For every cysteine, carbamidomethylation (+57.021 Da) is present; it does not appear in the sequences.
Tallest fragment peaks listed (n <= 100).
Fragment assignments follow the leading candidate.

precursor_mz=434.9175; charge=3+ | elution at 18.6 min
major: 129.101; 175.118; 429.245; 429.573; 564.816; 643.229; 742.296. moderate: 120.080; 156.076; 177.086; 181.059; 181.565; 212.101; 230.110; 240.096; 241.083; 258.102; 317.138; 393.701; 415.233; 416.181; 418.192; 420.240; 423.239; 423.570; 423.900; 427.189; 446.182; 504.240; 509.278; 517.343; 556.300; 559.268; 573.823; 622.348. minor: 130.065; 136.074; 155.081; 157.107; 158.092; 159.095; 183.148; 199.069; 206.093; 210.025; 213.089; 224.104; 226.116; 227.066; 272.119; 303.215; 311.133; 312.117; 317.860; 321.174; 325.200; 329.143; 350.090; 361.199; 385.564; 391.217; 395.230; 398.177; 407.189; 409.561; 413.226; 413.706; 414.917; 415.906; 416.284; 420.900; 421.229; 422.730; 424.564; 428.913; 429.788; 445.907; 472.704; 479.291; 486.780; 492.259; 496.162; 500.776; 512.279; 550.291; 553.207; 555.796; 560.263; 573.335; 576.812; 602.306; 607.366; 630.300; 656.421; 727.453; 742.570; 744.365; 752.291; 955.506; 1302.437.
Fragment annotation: 175.118 [y1 +R], 303.215 [y2 +K], 517.343 [y4 +TL], 573.823 [y9^2], 317.138 [b2 +RC], 446.182 [b3 +E], 559.268 [b4 +L], 630.300 [b5 +A], 393.701 [b6^2 +R], 500.776 [b8^2 +TL], 564.816 [b9^2 +K], 157.107 [y1-H2O], 158.092 [y1-NH3], 656.421 [y5-NH3], 727.453 [y6-NH3], 492.259 [b8-NH3^2], 556.300 [b9-NH3^2], 418.192 [a3], 602.306 [a5], 428.913 [parent-H2O^3], 429.245 [parent-NH3^3]
Match: RCELARTLKR
Confidence: 99%
PTMs: only the fixed ones | Theoretical neutral mass: 1301.7350 Da | Share of listed intensity explained: 31% | Bonds covered: 8 of 9 | Source protein: Lysozyme C (LYZ, P61626) | Location: 23-32 | Neutral mass: 1301.731 Da | Stretches of unproven order: T7-L8

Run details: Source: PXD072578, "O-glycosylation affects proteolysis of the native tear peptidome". The specimen is from Homo sapiens. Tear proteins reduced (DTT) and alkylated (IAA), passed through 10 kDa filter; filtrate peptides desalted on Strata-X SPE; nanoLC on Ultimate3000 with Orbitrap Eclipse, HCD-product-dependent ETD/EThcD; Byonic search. Sample details: material: tear fluid; extract: endogenous peptides (10 kDa filtrate). A protease was not used on the sample before the peptides were measured. These are HCD spectra acquired on Orbitrap Eclipse.